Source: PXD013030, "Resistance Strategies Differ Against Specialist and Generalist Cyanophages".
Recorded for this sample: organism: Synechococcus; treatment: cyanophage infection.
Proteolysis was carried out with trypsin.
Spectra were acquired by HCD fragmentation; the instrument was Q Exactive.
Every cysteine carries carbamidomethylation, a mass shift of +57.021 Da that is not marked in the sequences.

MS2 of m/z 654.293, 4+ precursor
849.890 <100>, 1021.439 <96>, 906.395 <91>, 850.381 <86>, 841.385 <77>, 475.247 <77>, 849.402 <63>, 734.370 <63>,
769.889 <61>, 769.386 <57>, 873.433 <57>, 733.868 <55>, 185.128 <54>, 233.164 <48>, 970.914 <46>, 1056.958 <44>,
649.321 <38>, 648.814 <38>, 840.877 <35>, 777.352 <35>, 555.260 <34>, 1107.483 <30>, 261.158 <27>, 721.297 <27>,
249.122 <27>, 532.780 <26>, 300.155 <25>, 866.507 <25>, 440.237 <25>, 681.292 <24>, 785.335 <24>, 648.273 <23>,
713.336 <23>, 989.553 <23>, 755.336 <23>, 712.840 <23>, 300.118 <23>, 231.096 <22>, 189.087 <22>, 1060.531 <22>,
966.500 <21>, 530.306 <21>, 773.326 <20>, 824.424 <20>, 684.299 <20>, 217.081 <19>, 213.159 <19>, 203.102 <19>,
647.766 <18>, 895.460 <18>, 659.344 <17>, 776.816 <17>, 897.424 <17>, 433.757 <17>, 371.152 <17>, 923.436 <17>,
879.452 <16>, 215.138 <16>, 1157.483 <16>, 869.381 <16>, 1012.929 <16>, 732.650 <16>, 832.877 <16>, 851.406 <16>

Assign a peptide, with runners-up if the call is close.
LADTTATELEQFHCGANAEDQHR, probability 0.99

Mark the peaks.
b2 = 185.128 | b3 = 300.155 | y3 = 440.237 | y4 = 555.260 | y11²⁺ = 647.766 | y11²⁺ 13C = 648.273 | y17³⁺ = 681.292 | y5 = 684.299 | y12²⁺ = 721.297 | y6 = 755.336 | y13-NH3²⁺ = 776.816 | y13²⁺ = 785.335 | y7 = 869.381 | y15²⁺ = 906.395 | y16²⁺ = 970.914 | y17-NH3²⁺ = 1012.929 | y17²⁺ = 1021.439 | y18²⁺ = 1056.958 | y19²⁺ = 1107.483 | y10 = 1157.483

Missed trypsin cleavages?
The peptide contains none.

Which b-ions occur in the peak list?
b2 and b3.

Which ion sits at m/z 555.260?
The peak at m/z 555.260 is y4: the last 4 residues (DQHR), charge 1+.

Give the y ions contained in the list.
y3, y4, y5, y6, y7, y10, y11, y12, y13, y15, y16, y17, y18 and y19.